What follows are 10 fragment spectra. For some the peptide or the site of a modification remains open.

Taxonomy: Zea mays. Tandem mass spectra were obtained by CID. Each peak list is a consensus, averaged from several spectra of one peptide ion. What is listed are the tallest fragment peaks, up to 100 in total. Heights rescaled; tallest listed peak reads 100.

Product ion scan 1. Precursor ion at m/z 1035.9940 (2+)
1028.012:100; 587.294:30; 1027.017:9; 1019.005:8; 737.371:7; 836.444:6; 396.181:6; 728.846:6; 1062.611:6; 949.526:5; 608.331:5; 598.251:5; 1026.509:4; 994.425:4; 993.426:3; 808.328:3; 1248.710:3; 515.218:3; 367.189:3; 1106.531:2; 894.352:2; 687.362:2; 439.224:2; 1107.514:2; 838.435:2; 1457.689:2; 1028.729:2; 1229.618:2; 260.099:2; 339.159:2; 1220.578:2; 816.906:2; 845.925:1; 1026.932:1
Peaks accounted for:
- y5+, 587.294
- y12++, 728.846
- b3-NH3+, 339.159
- b4-NH3+, 396.181
- b5-NH3+, 598.251
- b10-H2O+, 1220.578
- p-H2O++, 1027.017
Sequence: QNLGW[Oxidation]PYDTFFVPEDVK
Estimated confidence: 60%
Other possibilities: none found

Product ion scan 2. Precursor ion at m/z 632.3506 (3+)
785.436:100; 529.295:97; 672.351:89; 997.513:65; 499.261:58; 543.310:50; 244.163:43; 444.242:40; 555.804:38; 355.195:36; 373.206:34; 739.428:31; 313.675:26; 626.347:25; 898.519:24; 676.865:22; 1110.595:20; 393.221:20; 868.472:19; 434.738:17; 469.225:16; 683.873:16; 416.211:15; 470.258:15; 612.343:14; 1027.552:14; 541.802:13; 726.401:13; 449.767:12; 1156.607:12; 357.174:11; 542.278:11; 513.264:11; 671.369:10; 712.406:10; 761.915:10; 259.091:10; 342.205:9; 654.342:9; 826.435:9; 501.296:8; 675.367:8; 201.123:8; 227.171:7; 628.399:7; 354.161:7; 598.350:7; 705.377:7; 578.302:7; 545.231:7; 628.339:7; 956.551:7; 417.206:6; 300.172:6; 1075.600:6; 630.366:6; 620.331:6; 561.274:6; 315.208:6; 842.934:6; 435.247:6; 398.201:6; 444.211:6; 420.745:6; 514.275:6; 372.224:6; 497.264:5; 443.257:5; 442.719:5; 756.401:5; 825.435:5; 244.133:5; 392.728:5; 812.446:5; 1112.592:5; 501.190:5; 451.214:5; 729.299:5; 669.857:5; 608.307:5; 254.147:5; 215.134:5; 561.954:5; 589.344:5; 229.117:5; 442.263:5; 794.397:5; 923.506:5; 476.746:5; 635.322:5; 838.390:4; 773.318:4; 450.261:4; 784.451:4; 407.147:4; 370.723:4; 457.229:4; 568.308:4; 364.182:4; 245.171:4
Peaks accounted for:
- y2+, 244.163
- y3+, 373.206
- y4+, 444.242
- y5+, 543.310
- y6+, 672.351
- y7+, 785.436
- y7++, 393.221
- y8+, 898.519
- y8++, 449.767
- y9+, 1027.552
- y10+, 1156.607
- y12++, 683.873
- b4+, 416.211
- b5+, 529.295
- b6+, 626.347
- b6++, 313.675
- b7+, 739.428
- b8+, 868.472
- b8++, 434.738
- b9+, 997.513
- b9++, 499.261
- b10+, 1110.595
- b10++, 555.804
- b11++, 612.343
- b12++, 676.865
- b13++, 726.401
- b14++, 761.915
- b15++, 826.435
- y3-H2O+, 355.195
- y6-H2O+, 654.342
- b4-H2O+, 398.201
- a5+, 501.296
- a6+, 598.350
- internal-EV-CO, 201.123
- internal-IL, 227.171
- internal-EV, 229.117
- internal-EE, 259.091
- internal-LEV, 342.205
- internal-KAEI, 442.263
- internal-PIEE, 469.225
- b8++ 13C, 435.247
- y8++ 13C, 450.261
Sequence: SKAEIPIEEILEVAQ[Deamidated]PK
Estimated confidence: 99%
Other possibilities: none found

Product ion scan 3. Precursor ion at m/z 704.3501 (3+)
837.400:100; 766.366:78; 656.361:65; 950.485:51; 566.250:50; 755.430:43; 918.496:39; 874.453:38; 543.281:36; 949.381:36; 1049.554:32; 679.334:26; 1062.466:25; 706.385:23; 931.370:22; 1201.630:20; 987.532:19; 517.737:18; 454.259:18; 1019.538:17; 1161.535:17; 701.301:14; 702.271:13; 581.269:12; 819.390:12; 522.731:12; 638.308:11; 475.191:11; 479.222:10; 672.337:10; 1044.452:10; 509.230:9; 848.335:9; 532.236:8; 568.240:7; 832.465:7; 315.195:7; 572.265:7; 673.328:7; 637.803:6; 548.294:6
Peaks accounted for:
- y4+, 479.222
- y5+, 566.250
- y6+, 679.334
- y7+, 766.366
- y8+, 837.400
- y9+, 950.485
- y10+, 1049.554
- b6+, 572.265
- b7+, 701.301
- b8+, 848.335
- b9+, 949.381
- b10+, 1062.466
- b11+, 1161.535
- y8-H2O+, 819.390
- b9-H2O+, 931.370
- b10-H2O+, 1044.452
Sequence: TGAIDNEM[Oxidation]TIVLASISTAC[Carbamidomethyl]K
Estimated confidence: 99%
Other possibilities: none found

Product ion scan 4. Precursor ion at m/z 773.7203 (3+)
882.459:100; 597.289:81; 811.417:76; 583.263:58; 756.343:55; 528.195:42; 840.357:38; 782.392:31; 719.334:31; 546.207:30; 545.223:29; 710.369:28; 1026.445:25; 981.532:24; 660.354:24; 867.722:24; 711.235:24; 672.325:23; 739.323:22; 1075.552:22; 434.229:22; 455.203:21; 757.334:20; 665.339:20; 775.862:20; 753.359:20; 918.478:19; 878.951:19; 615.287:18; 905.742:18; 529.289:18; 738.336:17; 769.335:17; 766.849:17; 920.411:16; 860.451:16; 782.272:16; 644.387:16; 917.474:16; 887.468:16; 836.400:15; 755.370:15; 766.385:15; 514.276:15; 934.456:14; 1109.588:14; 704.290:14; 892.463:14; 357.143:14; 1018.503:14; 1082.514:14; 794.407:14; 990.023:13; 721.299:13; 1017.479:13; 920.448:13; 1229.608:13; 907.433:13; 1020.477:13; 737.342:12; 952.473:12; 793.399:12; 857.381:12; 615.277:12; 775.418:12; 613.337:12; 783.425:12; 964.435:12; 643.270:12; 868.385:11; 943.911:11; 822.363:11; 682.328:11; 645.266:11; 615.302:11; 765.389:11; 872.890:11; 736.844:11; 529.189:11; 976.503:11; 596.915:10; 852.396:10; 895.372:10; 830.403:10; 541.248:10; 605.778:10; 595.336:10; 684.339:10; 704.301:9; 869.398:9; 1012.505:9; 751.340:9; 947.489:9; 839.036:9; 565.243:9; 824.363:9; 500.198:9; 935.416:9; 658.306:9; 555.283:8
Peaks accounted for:
- y4+, 434.229
- y5+, 597.289
- y6+, 710.369
- y7+, 811.417
- y8+, 882.459
- y9+, 981.532
- y10+, 1109.588
- y10++, 555.283
- y12++, 684.339
- y14++, 782.392
- y16++, 887.468
- b5+, 546.207
- b6+, 643.270
- b7+, 756.343
- b9+, 952.473
- y7-H2O+, 793.399
- y7-NH3+, 794.407
- y15-NH3++, 830.403
- y16-NH3++, 878.951
- b5-H2O+, 528.195
- b5-NH3+, 529.189
- b7-H2O+, 738.336
- b7-NH3+, 739.323
- b9-H2O+, 934.456
- b9-NH3+, 935.416
- internal-PVEE, 455.203
- internal-PVEEQ, 583.263
- internal-PLPVEE, 665.339
- internal-PVEEQV, 682.328
- b7+ 13C, 757.334
Sequence: QSQSN[Deamidated]PLPVEEQVATIYTGTR
Estimated confidence: 55%
Other possibilities: QSQ[Deamidated]SNPLPVEEQVATIYTGTR, 35%; Q[Deamidated]SQSNPLPVEEQVATIYTGTR, 10%

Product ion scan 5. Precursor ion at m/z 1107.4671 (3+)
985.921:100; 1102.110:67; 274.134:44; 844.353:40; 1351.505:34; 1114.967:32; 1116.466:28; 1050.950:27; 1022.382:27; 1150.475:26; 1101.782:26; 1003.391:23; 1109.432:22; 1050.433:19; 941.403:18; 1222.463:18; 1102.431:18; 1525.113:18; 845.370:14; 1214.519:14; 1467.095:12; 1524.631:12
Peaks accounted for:
- y3+, 274.134
- y9+, 844.353
- y19++, 985.921
- y20++, 1050.433
- y21++, 1114.967
- y22++, 1150.475
- y24++, 1214.519
- y29++, 1467.095
- b11-H2O+, 1003.391
- p-NH3+++, 1101.782
- y9+ 13C, 845.370
- y20++ 13C, 1050.950
- p-NH3+++ 13C, 1102.110
- p-NH3+++ 13C2, 1102.431
Sequence: SNGESTTSEGAAEEPPAEQMETDKPEGATDPSA
Estimated confidence: 90%
Other possibilities: none found

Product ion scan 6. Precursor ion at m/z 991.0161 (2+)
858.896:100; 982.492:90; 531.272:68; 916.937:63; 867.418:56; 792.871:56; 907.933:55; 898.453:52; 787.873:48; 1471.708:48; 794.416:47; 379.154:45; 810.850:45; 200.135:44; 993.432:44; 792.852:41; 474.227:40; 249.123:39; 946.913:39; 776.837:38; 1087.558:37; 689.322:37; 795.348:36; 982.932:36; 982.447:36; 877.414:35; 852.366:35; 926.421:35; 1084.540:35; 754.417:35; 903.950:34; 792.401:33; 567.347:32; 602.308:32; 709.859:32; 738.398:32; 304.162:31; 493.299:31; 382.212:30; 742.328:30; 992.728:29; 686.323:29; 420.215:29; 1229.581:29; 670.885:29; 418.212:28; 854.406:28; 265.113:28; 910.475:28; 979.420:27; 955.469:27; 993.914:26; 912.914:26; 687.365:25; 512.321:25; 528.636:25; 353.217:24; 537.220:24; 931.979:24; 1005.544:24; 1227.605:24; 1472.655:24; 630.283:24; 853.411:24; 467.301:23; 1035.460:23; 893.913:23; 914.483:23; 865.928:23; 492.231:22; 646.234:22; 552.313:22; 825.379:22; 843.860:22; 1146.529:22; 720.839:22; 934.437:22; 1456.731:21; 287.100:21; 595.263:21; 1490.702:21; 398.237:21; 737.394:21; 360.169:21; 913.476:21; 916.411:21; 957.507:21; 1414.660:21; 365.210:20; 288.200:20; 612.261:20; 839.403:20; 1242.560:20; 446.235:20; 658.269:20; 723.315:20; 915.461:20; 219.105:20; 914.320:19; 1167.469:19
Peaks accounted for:
- y2+, 288.200
- y4+, 531.272
- y5+, 602.308
- y9+, 955.469
- y12+, 1227.605
- y15++, 792.401
- b4+, 398.237
- b7+, 754.417
- b9+, 898.453
- b5-H2O+, 493.299
- b7-NH3+, 737.394
- b8-NH3+, 794.416
- p-NH3++, 982.492
Sequence: QIGVIGWGSQGPAQAQN[Deamidated]LR
Estimated confidence: 65%
Other possibilities: QIGVIGWGSQGPAQAQ[Deamidated]NLR, 25%

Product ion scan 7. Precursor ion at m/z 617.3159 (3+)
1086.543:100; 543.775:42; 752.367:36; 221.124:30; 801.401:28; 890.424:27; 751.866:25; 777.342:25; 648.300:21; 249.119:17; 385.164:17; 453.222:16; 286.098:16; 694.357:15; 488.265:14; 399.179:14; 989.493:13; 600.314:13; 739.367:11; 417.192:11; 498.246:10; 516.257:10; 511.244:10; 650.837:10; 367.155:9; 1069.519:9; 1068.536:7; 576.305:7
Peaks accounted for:
- y4+, 511.244
- y5+, 648.300
- y6+, 777.342
- y7+, 890.424
- y8+, 989.493
- y9+, 1086.543
- y9++, 543.775
- y10++, 600.314
- y11++, 650.837
- y12++, 694.357
- y14++, 801.401
- b2+, 249.119
- b13++, 751.866
- y9-H2O+, 1068.536
- y9-NH3+, 1069.519
- a2+, 221.124
- internal-DSTL, 417.192
- internal-PVIEH, 576.305
- internal-PVIEHY, 739.367
- b13++ 13C, 752.367
Sequence: TFVDSTLPVIEHYNSK
Estimated confidence: 99%
Other possibilities: none found

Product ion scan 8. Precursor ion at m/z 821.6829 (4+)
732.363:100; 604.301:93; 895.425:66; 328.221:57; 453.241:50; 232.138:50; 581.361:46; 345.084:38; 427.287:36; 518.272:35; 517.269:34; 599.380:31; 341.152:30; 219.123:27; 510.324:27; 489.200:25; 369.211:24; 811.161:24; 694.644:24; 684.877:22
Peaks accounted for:
- y2+, 232.138
- y5+, 517.269
- y6+, 604.301
- y7+, 732.363
- y8+, 895.425
- b3+, 328.221
- b4+, 427.287
- b6+, 599.380
- b5-H2O+, 510.324
- b6-H2O+, 581.361
- internal-VTAP, 369.211
Sequence: TLLVTAPGLGQ[Deamidated]YISGAILFEETLYQSAVDGR
Estimated confidence: 90%
Other possibilities: none found

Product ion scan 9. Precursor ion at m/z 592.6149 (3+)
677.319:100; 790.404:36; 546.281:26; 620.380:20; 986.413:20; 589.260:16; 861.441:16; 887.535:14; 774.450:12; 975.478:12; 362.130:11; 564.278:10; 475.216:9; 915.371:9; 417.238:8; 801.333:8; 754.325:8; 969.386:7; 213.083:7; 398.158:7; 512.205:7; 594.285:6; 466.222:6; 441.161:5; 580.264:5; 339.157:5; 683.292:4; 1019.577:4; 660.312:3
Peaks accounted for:
- y3+, 417.238
- y4+, 546.281
- y5+, 677.319
- y5++, 339.157
- y6+, 790.404
- y7+, 861.441
- y8+, 975.478
- y10++, 594.285
- b3+, 362.130
- b4+, 475.216
- b5+, 589.260
- b7+, 801.333
- b8+, 915.371
- b9+, 986.413
- b9-NH3+, 969.386
- internal-PD, 213.083
- internal-PDNA, 398.158
- internal-NPDN, 441.161
Sequence: TMEINPDNAIMEELR
Estimated confidence: 99%
Other possibilities: none found

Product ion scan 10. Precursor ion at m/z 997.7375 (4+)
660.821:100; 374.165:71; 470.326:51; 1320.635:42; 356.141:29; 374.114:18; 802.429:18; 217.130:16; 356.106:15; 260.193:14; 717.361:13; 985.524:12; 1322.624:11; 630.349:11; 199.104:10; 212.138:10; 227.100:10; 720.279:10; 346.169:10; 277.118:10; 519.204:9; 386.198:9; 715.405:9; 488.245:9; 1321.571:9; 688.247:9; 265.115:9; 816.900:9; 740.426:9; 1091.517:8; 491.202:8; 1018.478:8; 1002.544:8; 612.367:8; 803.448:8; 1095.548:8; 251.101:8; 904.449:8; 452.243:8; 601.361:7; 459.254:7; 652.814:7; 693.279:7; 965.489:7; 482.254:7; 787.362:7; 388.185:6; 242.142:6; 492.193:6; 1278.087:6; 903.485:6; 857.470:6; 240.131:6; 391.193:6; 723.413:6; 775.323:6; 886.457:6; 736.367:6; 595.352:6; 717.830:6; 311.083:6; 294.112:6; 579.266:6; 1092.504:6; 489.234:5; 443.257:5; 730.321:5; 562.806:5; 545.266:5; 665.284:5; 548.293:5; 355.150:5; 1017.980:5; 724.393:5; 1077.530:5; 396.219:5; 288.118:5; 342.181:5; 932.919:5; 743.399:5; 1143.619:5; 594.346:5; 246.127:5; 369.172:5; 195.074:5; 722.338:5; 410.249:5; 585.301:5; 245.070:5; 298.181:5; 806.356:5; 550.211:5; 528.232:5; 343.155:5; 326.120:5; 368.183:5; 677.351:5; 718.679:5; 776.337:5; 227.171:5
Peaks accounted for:
- y2+, 260.193
- y4+, 470.326
- y5+, 601.361
- y6+, 715.405
- y7+, 802.429
- y8+, 965.489
- y11+, 1320.635
- y11++, 660.821
- y12++, 717.361
- b3+, 386.198
- b5+, 612.367
- b6+, 740.426
- b7+, 903.485
- b7++, 452.243
- b8+, 1002.544
- b11++, 630.349
- b14++, 816.900
- b18++, 1017.980
- b19++, 1091.517
- b22++, 1278.087
- y9-NH3+, 1077.530
- b2-NH3+, 240.131
- b3-H2O+, 368.183
- b3-NH3+, 369.172
- b4-NH3+, 482.254
- b5-H2O+, 594.346
- b5-NH3+, 595.352
- b7-NH3+, 886.457
- b8-NH3+, 985.524
- internal-PE-CO, 199.104
- internal-PE, 227.100
- internal-LL, 227.171
- internal-LQ, 242.142
- internal-ED, 245.070
- internal-YS, 251.101
- internal-FE, 277.118
- internal-MPL, 342.181
- internal-EED-H2O, 356.106
- internal-PEE, 356.141
- internal-EED, 374.114
- internal-PFE, 374.165
- internal-QYV, 391.193
- internal-PEEY, 519.204
- internal-PEEYSN, 720.279
- b18++ 13C, 1018.478
Sequence: QKELLQYVGTVEEDMVDGFPFEIPEEYSNMPLLK
Estimated confidence: 99%
Other possibilities: none found